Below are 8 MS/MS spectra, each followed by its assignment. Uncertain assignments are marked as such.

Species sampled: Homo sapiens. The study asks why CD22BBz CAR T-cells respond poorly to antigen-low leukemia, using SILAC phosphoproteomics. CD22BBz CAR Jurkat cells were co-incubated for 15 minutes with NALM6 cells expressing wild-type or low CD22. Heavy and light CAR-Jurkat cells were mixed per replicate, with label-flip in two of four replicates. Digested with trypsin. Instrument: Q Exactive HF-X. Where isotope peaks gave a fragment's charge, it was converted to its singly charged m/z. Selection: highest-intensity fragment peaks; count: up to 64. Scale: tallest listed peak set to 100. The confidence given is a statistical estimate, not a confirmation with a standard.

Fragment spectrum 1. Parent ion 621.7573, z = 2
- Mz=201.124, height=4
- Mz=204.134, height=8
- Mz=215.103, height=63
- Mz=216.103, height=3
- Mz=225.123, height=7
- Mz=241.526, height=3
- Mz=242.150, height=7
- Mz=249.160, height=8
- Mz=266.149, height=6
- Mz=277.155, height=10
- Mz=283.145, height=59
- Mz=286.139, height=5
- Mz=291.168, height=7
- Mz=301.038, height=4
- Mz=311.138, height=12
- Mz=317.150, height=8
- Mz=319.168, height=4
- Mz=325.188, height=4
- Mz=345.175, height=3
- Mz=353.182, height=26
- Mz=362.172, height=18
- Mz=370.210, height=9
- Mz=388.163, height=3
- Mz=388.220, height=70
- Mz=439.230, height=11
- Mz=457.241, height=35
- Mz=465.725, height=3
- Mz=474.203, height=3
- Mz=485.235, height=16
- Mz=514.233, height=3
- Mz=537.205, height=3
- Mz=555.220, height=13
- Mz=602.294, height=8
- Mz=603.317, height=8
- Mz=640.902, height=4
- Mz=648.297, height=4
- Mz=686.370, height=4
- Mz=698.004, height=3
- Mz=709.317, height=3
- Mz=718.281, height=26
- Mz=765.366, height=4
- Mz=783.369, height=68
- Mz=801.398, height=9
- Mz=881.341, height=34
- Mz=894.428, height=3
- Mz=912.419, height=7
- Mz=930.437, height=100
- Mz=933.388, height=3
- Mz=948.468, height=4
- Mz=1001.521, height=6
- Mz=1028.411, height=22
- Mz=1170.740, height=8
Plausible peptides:
#1 DVFYYS(ph)PSGK, probability 99%
Peak annotations: 204.134 -> y2, 215.103 -> b2, 283.145 -> internal FY-28, 291.168 -> y3, 311.138 -> internal FY, 362.172 -> b3, 370.210 -> y4-18, 388.220 -> y4, 457.241 -> y5-98, 465.725 -> y8-98(2+), 474.203 -> internal FYY, 537.205 -> y5-18, 555.220 -> y5, 718.281 -> y6, 783.369 -> y7-98, 881.341 -> y7, 930.437 -> y8-98, 1028.411 -> y8

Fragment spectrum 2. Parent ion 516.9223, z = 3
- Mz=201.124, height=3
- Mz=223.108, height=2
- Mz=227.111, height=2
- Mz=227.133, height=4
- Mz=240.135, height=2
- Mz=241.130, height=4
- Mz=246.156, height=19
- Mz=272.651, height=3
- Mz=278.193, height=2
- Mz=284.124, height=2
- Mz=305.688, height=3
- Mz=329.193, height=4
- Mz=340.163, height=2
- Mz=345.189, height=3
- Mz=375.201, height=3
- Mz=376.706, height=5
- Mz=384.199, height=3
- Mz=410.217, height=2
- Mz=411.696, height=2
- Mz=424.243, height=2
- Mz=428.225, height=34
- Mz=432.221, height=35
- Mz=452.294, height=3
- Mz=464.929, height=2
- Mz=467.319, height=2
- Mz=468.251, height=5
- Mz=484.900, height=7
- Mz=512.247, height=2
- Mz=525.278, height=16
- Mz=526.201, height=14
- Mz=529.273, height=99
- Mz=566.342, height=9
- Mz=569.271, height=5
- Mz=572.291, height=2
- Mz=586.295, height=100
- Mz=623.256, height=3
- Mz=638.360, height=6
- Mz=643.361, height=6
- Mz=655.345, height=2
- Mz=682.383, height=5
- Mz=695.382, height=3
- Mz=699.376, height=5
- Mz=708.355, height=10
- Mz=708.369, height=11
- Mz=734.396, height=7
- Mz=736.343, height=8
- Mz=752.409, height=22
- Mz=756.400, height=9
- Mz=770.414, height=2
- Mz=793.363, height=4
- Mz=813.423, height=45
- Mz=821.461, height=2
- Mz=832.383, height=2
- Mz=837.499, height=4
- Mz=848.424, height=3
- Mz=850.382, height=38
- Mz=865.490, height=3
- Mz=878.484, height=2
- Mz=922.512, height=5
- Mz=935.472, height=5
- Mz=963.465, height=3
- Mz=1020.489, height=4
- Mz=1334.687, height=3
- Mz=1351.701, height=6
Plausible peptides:
#1 SRTT(ph)PLGGLGPGEAR, probability 95%
Peak annotations: 227.111 -> b2-17, 246.156 -> y2, 284.124 -> internal PGE, 345.189 -> b3, 375.201 -> y3, 376.706 -> b8-98(2+), 428.225 -> b4-98, 432.221 -> y4, 512.247 -> y5-17, 525.278 -> b5-98, 526.201 -> b4, 529.273 -> y5, 569.271 -> y6-17, 586.295 -> y6, 623.256 -> b5, 638.360 -> b6-98, 682.383 -> y14-98(2+), 695.382 -> b7-98, 699.376 -> y7, 736.343 -> b6, 752.409 -> b8-98, 756.400 -> y8, 793.363 -> b7, 813.423 -> y9, 850.382 -> b8, 865.490 -> b9-98, 922.512 -> b10-98, 935.472 -> a9, 963.465 -> b9, 1020.489 -> b10

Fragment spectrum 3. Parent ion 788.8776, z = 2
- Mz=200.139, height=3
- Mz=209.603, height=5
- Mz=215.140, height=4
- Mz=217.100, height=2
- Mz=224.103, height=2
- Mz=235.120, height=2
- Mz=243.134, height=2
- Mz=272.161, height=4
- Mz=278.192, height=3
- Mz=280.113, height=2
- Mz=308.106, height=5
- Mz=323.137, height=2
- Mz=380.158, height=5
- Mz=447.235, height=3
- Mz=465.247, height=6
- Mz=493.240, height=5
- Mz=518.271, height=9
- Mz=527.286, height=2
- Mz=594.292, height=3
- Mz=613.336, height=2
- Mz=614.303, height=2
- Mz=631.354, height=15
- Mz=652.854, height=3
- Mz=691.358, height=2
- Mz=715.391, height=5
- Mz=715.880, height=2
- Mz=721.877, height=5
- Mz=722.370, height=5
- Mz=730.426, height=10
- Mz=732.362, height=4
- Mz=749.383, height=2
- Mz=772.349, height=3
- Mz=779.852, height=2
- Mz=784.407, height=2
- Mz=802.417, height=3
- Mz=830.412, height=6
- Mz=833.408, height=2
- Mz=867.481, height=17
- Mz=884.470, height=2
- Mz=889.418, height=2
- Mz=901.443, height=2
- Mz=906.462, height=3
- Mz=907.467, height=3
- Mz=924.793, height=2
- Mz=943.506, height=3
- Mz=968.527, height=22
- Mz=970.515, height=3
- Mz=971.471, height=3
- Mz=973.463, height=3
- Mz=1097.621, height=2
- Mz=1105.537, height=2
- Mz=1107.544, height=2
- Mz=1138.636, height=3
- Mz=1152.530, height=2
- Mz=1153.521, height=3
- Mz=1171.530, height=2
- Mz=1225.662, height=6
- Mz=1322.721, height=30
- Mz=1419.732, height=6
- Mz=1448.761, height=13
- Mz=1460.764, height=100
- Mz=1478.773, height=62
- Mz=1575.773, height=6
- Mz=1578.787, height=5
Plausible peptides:
#1 S(ph)SPSGITHVIASNAR, probability 65%
#2 SS(ph)PSGITHVIASNAR, probability 30%
The site of the modification is ambiguous.
Peak annotations (best match): 272.161 -> internal GIT, 447.235 -> y4, 518.271 -> y5, 613.336 -> y12(2+), 631.354 -> y6, 652.854 -> y13-18(2+), 730.426 -> y7, 867.481 -> y8, 968.527 -> y9, 1138.636 -> y11, 1225.662 -> y12, 1322.721 -> y13

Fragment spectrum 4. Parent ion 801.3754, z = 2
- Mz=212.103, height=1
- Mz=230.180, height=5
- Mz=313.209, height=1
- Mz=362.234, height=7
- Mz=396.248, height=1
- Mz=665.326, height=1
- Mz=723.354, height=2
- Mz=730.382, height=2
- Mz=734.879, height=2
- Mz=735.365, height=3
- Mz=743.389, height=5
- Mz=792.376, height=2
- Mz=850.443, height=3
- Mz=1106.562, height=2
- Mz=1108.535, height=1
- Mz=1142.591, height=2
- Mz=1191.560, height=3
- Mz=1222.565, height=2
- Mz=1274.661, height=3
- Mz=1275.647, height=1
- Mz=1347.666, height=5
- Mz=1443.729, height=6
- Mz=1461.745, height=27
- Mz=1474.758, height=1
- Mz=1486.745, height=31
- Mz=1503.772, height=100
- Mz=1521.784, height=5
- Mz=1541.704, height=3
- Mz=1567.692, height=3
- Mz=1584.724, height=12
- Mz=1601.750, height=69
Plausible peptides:
#1 RRT(ph)EEGPTLSYGR, probability 90%
Peak annotations: 313.209 -> b2, 396.248 -> b3-98, 665.326 -> b12-98(2+), 792.376 -> prec-18(2+), 850.443 -> y8, 1108.535 -> y10, 1191.560 -> y11-98, 1347.666 -> y12-98, 1601.750 -> prec

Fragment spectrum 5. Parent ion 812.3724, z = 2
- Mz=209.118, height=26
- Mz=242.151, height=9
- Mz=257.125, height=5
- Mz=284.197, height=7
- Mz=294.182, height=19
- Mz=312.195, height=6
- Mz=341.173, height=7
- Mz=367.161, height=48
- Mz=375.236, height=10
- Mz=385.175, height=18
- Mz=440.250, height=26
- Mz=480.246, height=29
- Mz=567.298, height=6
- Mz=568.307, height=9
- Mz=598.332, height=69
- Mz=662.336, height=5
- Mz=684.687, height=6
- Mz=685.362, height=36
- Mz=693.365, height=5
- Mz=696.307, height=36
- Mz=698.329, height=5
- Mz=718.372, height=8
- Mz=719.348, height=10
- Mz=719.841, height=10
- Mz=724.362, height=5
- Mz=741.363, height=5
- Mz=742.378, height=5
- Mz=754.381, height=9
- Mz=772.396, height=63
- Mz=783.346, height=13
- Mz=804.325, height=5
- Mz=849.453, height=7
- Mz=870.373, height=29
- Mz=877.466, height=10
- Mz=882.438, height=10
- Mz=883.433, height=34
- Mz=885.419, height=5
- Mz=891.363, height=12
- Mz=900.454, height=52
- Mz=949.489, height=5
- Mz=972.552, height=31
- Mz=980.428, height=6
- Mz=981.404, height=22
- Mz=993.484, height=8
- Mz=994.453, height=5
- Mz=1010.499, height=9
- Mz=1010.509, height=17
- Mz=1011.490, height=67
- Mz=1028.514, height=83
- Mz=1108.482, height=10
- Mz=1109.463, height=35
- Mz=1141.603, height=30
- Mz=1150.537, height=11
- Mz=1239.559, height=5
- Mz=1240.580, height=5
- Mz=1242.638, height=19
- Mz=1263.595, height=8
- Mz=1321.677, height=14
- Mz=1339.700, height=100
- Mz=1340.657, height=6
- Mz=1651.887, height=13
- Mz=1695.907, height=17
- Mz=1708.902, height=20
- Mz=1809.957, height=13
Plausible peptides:
#1 DAPTIQQSSPGS(ph)SLR, probability 90%
#2 DAPTIQQSSPGSS(ph)LR, probability 10%
The site of the modification is ambiguous.
Peak annotations (best match): 242.151 -> internal IQ, 257.125 -> internal QQ, 294.182 -> internal PTI-18, 312.195 -> internal PTI, 367.161 -> b4-18, 375.236 -> y3, 385.175 -> b4, 440.250 -> internal PTIQ, 480.246 -> b5-18, 598.332 -> y6-98, 685.362 -> y7-98, 696.307 -> y6, 719.348 -> y13(2+), 754.381 -> b7, 772.396 -> y8-98, 783.346 -> y7, 870.373 -> y8, 900.454 -> y9-98, 980.428 -> y9-18, 981.404 -> y9-17, 1028.514 -> y10-98, 1108.482 -> y10-18, 1109.463 -> y10-17, 1141.603 -> y11-98, 1239.559 -> y11, 1242.638 -> y12-98, 1339.700 -> y13-98

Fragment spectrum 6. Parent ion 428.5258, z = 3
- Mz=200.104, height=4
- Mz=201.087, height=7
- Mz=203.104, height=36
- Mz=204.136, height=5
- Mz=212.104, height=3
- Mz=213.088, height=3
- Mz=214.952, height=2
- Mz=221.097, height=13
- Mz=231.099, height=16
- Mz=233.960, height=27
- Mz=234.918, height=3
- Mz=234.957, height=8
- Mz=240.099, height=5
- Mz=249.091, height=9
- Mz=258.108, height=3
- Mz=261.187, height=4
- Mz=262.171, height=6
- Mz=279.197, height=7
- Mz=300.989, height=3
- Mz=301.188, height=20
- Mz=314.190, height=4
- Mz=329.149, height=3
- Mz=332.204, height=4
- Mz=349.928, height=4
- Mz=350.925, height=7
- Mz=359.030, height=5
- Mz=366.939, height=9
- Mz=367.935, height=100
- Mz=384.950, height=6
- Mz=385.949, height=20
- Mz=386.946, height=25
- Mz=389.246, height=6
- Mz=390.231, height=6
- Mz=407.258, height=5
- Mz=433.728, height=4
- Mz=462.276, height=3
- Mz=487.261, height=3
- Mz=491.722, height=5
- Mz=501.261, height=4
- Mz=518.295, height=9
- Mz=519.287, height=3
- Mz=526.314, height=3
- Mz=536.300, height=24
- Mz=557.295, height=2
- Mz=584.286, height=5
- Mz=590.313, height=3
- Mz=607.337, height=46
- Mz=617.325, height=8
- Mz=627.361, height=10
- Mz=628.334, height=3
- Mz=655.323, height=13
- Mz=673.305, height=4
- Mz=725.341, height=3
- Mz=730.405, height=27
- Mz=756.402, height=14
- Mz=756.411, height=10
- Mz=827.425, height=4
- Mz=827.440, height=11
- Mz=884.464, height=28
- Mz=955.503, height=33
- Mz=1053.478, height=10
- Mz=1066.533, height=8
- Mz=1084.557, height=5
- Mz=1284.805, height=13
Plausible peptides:
#1 TEAGAETRS(ph)PGK, probability 90%
#2 TEAGAET(ph)RSPGK, probability 10%
The site of the modification is ambiguous.
Peak annotations (best match): 200.104 -> internal AGA, 203.104 -> a2, 204.136 -> y2, 213.088 -> b2-18, 231.099 -> b2, 240.099 -> internal EAG-18, 258.108 -> internal EAG, 301.188 -> y3, 329.149 -> internal EAGA, 491.722 -> y9(2+), 526.314 -> y5-98, 627.361 -> y6-98, 725.341 -> y6, 756.402 -> y7-98, 827.440 -> y8-98, 884.464 -> y9-98, 955.503 -> y10-98, 1053.478 -> y10, 1084.557 -> y11-98

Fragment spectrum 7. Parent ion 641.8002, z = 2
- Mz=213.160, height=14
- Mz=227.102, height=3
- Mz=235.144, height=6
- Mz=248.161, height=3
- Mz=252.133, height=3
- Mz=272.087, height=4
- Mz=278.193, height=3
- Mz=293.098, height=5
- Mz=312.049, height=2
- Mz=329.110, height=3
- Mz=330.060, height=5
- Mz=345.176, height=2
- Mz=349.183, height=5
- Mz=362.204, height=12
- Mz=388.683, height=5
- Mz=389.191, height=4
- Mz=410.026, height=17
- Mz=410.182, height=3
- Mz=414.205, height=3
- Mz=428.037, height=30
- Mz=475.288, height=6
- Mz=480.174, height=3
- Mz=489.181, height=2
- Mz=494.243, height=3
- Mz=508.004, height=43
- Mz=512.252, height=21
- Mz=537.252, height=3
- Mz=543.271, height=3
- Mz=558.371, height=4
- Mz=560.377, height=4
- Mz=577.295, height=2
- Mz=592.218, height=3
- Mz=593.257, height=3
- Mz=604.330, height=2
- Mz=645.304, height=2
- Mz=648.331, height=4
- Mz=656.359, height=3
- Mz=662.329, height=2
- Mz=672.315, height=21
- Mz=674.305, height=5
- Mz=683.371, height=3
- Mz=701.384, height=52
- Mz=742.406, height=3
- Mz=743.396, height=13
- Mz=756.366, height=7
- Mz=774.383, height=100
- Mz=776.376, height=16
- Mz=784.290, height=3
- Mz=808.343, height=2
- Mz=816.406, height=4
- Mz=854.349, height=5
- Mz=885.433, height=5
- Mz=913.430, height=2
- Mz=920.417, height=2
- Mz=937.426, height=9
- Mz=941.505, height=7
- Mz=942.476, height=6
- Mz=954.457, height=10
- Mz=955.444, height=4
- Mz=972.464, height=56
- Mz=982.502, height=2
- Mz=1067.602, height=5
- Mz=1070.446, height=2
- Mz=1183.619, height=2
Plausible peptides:
#1 LVSS(ph)DPEINTK, probability 60%
#2 LVS(ph)SDPEINTK, probability 35%
The site of the modification is ambiguous.
Peak annotations (best match): 213.160 -> b2, 248.161 -> y2, 345.176 -> y3-17, 362.204 -> y3, 475.288 -> y4, 604.330 -> y5, 683.371 -> y6-18, 701.384 -> y6, 816.406 -> y7, 885.433 -> y8-98, 972.464 -> y9-98, 1070.446 -> y9

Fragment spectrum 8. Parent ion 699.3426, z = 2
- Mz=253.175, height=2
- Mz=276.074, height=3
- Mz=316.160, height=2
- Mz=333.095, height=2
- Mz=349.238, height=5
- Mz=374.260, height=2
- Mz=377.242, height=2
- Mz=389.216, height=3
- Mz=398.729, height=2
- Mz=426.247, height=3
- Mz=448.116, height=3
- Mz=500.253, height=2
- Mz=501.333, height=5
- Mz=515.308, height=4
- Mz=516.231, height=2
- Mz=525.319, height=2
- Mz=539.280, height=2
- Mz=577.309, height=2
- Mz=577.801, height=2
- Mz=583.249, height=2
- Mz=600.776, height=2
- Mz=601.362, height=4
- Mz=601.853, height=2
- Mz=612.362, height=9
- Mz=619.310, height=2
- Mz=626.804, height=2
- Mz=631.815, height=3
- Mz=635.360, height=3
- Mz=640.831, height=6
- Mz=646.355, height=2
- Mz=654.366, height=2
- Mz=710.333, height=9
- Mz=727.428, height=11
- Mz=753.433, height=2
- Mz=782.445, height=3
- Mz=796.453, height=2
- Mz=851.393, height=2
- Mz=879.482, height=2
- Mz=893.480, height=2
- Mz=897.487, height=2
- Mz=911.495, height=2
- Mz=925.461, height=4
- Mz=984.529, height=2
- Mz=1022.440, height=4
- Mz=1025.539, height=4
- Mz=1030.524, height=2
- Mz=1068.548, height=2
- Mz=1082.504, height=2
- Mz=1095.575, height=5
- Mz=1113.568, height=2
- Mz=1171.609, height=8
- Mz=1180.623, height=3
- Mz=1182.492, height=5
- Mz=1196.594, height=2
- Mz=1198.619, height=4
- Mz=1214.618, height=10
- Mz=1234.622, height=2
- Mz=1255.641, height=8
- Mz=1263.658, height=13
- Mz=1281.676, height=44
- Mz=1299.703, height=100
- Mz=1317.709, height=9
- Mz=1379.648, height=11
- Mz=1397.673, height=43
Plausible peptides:
#1 IRSS(ph)VEKENQK, probability 50%
#2 IRS(ph)SVEKENQK, probability 40%
The site of the modification is ambiguous.
Peak annotations (best match): 389.216 -> y3, 426.247 -> b4-98, 500.253 -> y4-18, 525.319 -> b5-98, 577.309 -> b10-98(2+), 646.355 -> y5, 654.366 -> b6-98, 782.445 -> b7-98, 911.495 -> b8-98, 1025.539 -> b9-98, 1030.524 -> y9-98, 1397.673 -> prec